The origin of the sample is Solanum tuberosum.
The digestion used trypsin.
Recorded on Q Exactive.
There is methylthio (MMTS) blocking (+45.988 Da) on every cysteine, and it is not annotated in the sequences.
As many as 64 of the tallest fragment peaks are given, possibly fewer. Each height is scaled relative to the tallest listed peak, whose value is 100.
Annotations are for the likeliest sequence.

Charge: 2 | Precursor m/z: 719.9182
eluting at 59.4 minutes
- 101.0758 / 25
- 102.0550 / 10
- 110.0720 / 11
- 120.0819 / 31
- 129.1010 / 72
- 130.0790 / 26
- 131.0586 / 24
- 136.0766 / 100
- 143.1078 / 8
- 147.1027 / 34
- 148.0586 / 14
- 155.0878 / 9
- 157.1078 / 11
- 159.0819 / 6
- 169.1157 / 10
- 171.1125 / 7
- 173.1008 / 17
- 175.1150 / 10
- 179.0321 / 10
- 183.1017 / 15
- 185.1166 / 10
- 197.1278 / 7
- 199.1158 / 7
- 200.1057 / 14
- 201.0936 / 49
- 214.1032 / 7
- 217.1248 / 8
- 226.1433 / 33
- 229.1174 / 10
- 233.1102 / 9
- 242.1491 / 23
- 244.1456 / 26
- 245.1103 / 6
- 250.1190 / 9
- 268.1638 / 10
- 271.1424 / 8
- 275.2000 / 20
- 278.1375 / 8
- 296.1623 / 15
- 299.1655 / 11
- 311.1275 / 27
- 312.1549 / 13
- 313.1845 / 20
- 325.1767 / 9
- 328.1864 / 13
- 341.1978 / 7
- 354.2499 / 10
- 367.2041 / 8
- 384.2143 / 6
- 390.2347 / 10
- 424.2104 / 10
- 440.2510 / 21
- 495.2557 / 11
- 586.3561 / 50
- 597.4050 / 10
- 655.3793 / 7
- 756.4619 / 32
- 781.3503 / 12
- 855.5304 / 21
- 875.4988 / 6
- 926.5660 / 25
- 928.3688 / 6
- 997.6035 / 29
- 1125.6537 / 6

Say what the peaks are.
y3 +DKK 390.2347
y5 +PV 586.3561
y7 +GL 756.4619
y8 +V 855.5304
y9 +A 926.5660
y10 +A 997.6035
y11 +Q 1125.6537
y1-H2O 129.1010
b3-H2O 296.1623
b5-H2O 495.2557
a1 102.0550

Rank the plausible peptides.
1. EALQAAVGLPVDKK | 0.99

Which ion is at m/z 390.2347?
Peak m/z 390.2347 -> y3: the last 3 residues (DKK), charge 1+.